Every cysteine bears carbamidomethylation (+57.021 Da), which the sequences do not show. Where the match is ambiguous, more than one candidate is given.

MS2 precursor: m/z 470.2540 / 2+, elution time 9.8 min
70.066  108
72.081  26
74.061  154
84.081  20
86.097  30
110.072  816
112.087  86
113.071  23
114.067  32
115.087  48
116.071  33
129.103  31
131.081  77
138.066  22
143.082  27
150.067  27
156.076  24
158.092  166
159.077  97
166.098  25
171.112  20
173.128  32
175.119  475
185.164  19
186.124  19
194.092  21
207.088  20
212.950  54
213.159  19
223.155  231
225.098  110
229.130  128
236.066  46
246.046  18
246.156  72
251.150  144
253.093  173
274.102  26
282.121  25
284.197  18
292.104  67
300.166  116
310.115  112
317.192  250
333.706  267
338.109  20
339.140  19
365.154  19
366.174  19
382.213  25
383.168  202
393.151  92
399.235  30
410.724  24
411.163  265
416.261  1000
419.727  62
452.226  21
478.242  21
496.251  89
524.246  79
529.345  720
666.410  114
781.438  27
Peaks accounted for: 175.12 [y1]; 246.16 [y2]; 317.19 [y3]; 416.26 [y4]; 529.35 [y5]; 666.41 [y6]; 333.71 [y6²⁺]; 781.44 [y7]; 419.73 [y8²⁺]; 159.08 [b2]; 274.10 [b3]; 411.16 [b4]; 524.25 [b5]; 158.09 [y1-NH3]; 229.13 [y2-NH3]; 300.17 [y3-NH3]; 399.24 [y4-NH3]; 382.21 [y7-H2O²⁺]; 410.72 [y8-H2O²⁺]; 393.15 [b4-H2O]; 74.06 [a1]; 131.08 [a2]; 383.17 [a4]; 496.25 [a5]; 115.09 [int. AA-CO]; 143.08 [int. AA]; 171.11 [int. VA]; 185.16 [int. IV-CO]; 213.16 [int. IV]; 223.16 [int. HI-CO]; 225.10 [int. DH-CO]; 251.15 [int. HI]; 253.09 [int. DH]; 284.20 [int. IVA]; 310.12 [int. GDH]; 366.17 [int. DHI]; 72.08 [imm V]; 86.10 [imm L/I]; 110.07 [imm H]; 112.09 [imm R-NH3]
Leading candidate: TGDHIVAAR (prob. 99%)
Chemical formula: C39H66N14O13
Monoisotopic mass: 938.4934 Da
Explained intensity: 90%
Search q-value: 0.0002
Precursor neutral mass: 938.493 Da
Order not fixed by the main ion series: none

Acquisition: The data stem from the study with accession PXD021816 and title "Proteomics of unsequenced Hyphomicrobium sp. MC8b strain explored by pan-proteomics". Source species: Hyphomicrobium sp. MC8b. Sample details: strain: MC8b; material: cells; medium: mineral minimal medium; time: exponential phase; genome: PRJEB40967. Peptides were produced with trypsin as the protease. Mass spectrometer: Q Exactive HF.